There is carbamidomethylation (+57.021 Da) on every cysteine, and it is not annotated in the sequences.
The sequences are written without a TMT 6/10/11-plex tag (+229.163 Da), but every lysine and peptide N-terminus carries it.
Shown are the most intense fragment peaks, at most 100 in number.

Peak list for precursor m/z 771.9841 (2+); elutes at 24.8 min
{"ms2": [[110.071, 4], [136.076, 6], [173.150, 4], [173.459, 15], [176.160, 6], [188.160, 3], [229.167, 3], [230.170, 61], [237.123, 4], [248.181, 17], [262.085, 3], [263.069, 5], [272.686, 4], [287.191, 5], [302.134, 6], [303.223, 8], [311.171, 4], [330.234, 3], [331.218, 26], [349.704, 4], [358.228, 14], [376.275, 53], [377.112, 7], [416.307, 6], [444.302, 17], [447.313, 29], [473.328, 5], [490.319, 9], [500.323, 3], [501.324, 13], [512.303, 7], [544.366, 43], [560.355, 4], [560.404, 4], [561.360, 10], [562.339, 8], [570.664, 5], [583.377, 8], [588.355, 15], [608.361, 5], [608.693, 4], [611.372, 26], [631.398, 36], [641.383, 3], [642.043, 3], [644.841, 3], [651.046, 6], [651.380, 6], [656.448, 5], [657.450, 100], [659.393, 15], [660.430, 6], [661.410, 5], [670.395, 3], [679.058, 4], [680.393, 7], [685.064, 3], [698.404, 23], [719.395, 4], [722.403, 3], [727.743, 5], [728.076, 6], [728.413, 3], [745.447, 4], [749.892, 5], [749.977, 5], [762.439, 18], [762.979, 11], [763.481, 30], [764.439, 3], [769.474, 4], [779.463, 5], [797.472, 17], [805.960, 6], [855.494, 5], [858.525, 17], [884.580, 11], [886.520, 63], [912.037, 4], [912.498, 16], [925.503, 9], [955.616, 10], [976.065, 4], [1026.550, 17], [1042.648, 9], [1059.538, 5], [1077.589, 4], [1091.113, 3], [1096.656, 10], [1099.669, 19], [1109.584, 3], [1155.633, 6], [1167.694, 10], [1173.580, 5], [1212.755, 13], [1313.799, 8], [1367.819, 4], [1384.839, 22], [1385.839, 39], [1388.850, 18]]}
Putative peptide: TLGSANLPLAK
Probability correct: 99%
Mods: only the fixed ones; Molecular formula: C64[13C]8H125N15[15N]2O19; Calculated monoisotopic mass: 1541.9547 Da; Precursor mass error: -0.7 ppm; Share of listed intensity explained: 48%; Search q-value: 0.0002; Source protein: Angiotensin-converting enzyme (ACE, P12821); Position in protein: 126-136; Precursor neutral mass: 1541.954 Da
Interpreted peaks: 230.170: cleaved tag, 303.223: a1, 331.218: b1, 376.275: y1, 416.307: a2, 444.302: b2, 447.313: y2, 473.328: a3, 501.324: b3, 588.355: b4, 631.398: a5, 641.383: b5-H2O, 657.450: y4, 659.393: b5, 762.979: precursor-H2O²⁺, 858.525: a7, 884.580: y6, 886.520: b7, 955.616: y7, 1042.648: y8, 1096.656: b9, 1099.669: y9, 1167.694: b10, 1212.755: y10

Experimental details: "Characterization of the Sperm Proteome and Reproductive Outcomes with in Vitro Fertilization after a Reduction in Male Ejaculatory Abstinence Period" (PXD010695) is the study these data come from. Sample organism: Homo sapiens. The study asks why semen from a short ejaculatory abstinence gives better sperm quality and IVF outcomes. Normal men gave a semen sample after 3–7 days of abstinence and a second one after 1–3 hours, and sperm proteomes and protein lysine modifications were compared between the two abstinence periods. Protease for the digest: trypsin. Peptides were fragmented with HCD and the spectra were recorded on Orbitrap Fusion.